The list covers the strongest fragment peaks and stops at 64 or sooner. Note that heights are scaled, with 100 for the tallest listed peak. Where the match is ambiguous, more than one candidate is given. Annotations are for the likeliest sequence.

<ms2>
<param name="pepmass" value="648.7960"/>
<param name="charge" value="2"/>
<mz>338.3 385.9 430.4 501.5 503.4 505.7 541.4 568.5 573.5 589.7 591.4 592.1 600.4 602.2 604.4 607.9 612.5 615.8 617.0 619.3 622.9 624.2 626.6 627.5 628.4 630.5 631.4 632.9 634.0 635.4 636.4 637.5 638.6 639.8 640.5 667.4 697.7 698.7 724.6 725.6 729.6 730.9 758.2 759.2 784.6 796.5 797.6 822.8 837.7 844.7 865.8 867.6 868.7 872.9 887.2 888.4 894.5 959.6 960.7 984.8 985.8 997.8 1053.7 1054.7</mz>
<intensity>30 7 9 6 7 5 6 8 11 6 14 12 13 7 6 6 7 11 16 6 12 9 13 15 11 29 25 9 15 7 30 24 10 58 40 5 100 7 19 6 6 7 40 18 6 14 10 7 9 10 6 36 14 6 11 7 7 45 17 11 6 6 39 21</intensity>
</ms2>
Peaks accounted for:
* 697.7 = y5
* 639.8 = prec-H2O²⁺
* 959.6 = b8
* 1053.7 = y8
* 867.6 = y7
* 338.3 = y2
* 1054.7 = y8 iso1
* 960.7 = b8 iso1
* 591.4 = y9²⁺
* 796.5 = y6
* 868.7 = y7 iso1
* 600.4 = b5
* 844.7 = b7
* 430.4 = b3
* 568.5 = y4
* 698.7 = y5 iso1
* 501.5 = b4
* 729.6 = b6
Best hit: DKWAVEDDYR
Posterior probability: 99%
Calculated mass: 1295.5782 Da
Intensity explained: 45%
Cleavages seen: 8 of 9
Source protein: Pyrophosphate--fructose 6-phosphate 1-phosphotransferase subunit beta (PFP-BETA, D8SNS2)
Position in protein: 524-533
Protein's organism: Selaginella moellendorffii
Residues the ladder does not order: Y9-R10

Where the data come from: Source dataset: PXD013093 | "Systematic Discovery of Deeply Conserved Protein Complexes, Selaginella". Sample organism: Selaginella moellendorffii. The sample: run type: fraction series; material: green tissue; extract: native protein extract, size exclusion chromatography; fraction: SEC fraction 20. The digestion used trypsin. The measurements were made on Orbitrap Fusion Lumos. Fragment tolerance: 0.5 m/z.